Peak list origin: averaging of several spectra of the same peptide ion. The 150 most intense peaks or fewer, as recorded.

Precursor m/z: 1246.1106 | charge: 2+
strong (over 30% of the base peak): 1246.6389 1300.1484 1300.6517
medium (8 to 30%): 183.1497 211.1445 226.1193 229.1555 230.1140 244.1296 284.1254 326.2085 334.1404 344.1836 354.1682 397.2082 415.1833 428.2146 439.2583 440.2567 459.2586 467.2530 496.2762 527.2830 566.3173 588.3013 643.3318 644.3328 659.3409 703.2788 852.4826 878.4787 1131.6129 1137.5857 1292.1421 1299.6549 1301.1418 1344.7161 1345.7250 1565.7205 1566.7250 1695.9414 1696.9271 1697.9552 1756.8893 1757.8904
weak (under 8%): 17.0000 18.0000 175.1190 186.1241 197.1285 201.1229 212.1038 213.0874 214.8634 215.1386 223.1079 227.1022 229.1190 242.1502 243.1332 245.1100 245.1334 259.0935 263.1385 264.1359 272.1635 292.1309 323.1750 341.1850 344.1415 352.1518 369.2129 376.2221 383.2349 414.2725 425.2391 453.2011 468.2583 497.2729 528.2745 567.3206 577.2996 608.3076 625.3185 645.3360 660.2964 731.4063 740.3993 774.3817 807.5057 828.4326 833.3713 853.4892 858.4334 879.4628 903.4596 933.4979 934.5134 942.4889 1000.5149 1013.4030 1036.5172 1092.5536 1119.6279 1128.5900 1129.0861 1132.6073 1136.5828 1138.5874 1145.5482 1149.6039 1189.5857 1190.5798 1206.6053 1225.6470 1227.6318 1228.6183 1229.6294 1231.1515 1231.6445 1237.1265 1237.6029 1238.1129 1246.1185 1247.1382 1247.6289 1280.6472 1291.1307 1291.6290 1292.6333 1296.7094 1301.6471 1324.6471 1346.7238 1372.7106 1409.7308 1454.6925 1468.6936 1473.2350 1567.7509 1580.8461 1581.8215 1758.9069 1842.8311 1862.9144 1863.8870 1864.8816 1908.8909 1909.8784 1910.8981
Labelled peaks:
* 459.26 = y5
* 731.41 = y8
* 878.48 = y9
* 1225.65 = y12
* 1296.71 = y13
* 1580.85 = y16
* 292.13 = b2
* 186.12 = y2-H2O
* 264.14 = a2
* 1237.13 = precursor-H2O++
* 1237.60 = precursor-NH3++
* 1246.12 = precursor++
* 1238.11 = precursor-NH3++ 13C
Call: QYVEEFDGNIASFIFSGKPGTGK
ID confidence: 90%
Not ruled out: none
Chemical formula: C114H167N27O36
Calculated mass: 2490.2067 Da
Bonds covered: 7 of 22
From protein: Replicative helicase loader DnaC (dnaC, P0AEF0)
Residues whose order the peaks leave open: Q1-Y2, V3-D7, G8-I10, S12-I14, S16-K18, P19-K23

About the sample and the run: Origin (species): Escherichia coli. Fragmentation technique: HCD.